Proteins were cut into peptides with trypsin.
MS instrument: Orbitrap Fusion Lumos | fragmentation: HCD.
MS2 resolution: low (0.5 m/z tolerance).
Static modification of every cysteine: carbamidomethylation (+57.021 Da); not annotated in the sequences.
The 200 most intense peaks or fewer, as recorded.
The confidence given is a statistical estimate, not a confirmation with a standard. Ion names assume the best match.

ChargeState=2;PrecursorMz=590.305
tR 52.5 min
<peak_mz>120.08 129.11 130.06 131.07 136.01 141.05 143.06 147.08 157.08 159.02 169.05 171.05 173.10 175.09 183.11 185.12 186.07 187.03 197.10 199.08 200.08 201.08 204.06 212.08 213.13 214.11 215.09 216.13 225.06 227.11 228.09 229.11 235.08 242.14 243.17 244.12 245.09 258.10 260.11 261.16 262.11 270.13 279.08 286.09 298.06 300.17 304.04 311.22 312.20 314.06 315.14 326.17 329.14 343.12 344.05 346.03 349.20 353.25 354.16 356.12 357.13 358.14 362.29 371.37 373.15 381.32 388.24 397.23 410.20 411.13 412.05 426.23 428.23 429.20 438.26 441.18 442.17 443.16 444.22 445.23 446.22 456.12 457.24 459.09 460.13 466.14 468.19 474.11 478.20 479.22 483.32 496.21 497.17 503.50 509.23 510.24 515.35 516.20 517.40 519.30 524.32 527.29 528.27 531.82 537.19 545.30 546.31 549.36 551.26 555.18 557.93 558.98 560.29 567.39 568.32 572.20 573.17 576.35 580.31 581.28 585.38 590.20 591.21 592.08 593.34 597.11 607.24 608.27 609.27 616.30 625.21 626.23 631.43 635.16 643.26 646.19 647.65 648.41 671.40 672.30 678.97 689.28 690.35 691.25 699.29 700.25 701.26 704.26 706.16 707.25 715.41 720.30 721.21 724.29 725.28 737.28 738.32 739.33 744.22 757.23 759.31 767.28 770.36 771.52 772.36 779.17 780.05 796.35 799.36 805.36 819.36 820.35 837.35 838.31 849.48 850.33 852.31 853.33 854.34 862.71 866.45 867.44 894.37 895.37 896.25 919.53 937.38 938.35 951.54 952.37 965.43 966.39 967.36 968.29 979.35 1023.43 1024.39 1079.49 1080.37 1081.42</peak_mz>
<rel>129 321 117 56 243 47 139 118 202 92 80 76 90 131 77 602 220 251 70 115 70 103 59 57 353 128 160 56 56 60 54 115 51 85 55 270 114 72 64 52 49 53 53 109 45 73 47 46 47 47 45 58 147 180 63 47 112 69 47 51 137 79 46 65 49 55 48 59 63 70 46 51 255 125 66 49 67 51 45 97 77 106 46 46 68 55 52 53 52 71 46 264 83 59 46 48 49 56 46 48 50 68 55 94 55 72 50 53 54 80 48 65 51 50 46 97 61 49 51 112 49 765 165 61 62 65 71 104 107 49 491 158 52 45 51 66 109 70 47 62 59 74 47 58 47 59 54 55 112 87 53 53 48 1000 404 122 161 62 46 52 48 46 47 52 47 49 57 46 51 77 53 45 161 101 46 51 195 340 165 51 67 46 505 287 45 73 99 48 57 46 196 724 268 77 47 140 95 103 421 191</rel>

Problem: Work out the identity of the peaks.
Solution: 120.08 [immonium F], 129.11 [a2+], 157.08 [b2+ or y1-H2O+], 175.09 [y1+], 244.12 [y2-H2O+], 258.10 [a3+], 286.09 [b3+], 343.12 [b4+], 349.20 [y3+], 428.23 [a5+], 456.12 [b5+], 478.20 [y4-H2O+], 496.21 [y4+], 497.17 [y4+ iso1], 537.19 [b6-H2O+], 555.18 [b6+], 581.28 [parent-H2O++], 607.24 [y5-H2O+], 625.21 [y5+], 626.23 [y5+ iso1], 724.29 [y6+], 725.28 [y6+ iso1], 819.36 [y7-H2O+], 837.35 [y7+], 838.31 [y7+ iso1], 894.37 [y8+], 895.37 [y8+ iso1], 1023.43 [y9+], 1024.39 [y9+ iso1], 1080.37 [y10+], 1081.42 [y10+ iso1]

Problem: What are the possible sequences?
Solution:
1. VGEGIVEFSSR - 0.99

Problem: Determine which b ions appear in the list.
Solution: b3, b4, b5 and b6.

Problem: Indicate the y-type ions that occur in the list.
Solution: y1, y3, y4, y5, y6, y7, y8, y9 and y10.

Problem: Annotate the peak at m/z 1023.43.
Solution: Identity of m/z 1023.43: y9+ - the last 9 residues (EGIVEFSSR), charge 1+.